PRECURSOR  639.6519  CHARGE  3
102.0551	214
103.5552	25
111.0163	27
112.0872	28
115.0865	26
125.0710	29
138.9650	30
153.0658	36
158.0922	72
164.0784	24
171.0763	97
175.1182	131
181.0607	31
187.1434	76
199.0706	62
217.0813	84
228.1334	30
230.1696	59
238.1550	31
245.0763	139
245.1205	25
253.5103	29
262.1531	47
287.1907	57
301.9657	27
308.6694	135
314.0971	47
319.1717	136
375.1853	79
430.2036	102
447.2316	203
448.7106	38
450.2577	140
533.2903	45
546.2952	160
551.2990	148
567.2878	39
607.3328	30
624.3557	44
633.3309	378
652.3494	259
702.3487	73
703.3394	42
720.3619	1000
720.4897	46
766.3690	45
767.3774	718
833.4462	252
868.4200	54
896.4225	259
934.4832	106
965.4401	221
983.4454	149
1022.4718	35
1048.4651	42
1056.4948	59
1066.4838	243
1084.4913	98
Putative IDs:
1) (tmt)-GYTTDESTLSSVQGSR, probability 99%
Modified residues: a TMT 6/10/11-plex tag on the N-terminus
Precursor mass error: +0.7 ppm
Matched intensity: 84%
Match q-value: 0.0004
Measured neutral mass: 1915.934 Da
Peak assignments:
102.0551	214 [immonium E]
103.5552	25 [none]
111.0163	27 [none]
112.0872	28 [immonium R-NH3]
115.0865	26 [none]
125.0710	29 [none]
138.9650	30 [none]
153.0658	36 [none]
158.0922	72 [y1-NH3]
164.0784	24 [none]
171.0763	97 [none]
175.1182	131 [y1]
181.0607	31 [none]
187.1434	76 [none]
199.0706	62 [internal TD-H2O]
217.0813	84 [internal TD]
228.1334	30 [internal VQ]
230.1696	59 [cleaved tag]
238.1550	31 [none]
245.0763	139 [internal DE]
245.1205	25 [y2-NH3]
253.5103	29 [none]
262.1531	47 [y2]
287.1907	57 [b1]
301.9657	27 [none]
308.6694	135 [none]
314.0971	47 [none]
319.1717	136 [y3]
375.1853	79 [none]
430.2036	102 [y4-NH3]
447.2316	203 [y4]
448.7106	38 [none]
450.2577	140 [b2]
533.2903	45 [b3-H2O]
546.2952	160 [y5]
551.2990	148 [b3]
567.2878	39 [none]
607.3328	30 [none]
624.3557	44 [a4]
633.3309	378 [y6]
652.3494	259 [b4]
702.3487	73 [y7-H2O]
703.3394	42 [y7-NH3]
720.3619	1000 [y7]
720.4897	46 [none]
766.3690	45 [none]
767.3774	718 [b5]
833.4462	252 [y8]
868.4200	54 [a6]
896.4225	259 [b6]
934.4832	106 [y9]
965.4401	221 [b7-H2O]
983.4454	149 [b7]
1022.4718	35 [none]
1048.4651	42 [none]
1056.4948	59 [none]
1066.4838	243 [b8-H2O]
1084.4913	98 [b8]

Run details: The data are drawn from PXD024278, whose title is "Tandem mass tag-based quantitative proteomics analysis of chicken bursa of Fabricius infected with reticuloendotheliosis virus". Origin (species): Gallus gallus. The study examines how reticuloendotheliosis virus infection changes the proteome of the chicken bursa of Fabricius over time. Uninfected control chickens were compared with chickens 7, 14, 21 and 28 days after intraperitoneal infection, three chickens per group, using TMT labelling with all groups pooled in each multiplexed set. Recorded for this sample: strain: specific-pathogen-free chicken; material: bursa of Fabricius; fraction: 5. The enzyme used for digestion was trypsin. Spectra from Q Exactive Plus, fragmentation method HCD.